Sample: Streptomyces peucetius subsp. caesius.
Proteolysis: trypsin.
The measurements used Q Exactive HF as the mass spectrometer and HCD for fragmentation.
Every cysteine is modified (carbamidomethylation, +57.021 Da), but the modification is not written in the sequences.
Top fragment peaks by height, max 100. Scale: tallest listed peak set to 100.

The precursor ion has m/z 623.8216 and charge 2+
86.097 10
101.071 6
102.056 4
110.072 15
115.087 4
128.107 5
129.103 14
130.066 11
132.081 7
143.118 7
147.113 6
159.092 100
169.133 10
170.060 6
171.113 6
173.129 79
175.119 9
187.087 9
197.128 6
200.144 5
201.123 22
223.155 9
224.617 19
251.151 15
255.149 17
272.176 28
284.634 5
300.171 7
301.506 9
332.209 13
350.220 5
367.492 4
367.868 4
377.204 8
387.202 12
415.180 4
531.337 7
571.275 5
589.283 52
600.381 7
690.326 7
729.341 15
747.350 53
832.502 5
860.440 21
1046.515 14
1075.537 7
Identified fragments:
86.097 → Imm-L/I
102.056 → Imm-E
129.103 → y1-H2O
143.118 → int(LG-CO)
147.113 → y1
159.092 → Imm-W
171.113 → int(LG)
173.129 → a2
201.123 → b2
272.176 → int(WL-CO)
300.171 → int(WL)
377.204 → y3
387.202 → b3
415.180 → int(TPDT)
571.275 → y5-H2O
589.283 → y5
690.326 → y6
729.341 → y7-H2O
747.350 → y7
860.440 → y8
1046.515 → y9
Sequence: TVWLGTPDTEK
Confidence: very high, 99%
Modified residues: none
Chemical formula: C56H87N13O19
Calculated mass: 1245.6241 Da
Bonds covered: 7 of 10
Order not fixed by the main ion series: T1-V2, P7-D8, T9-E10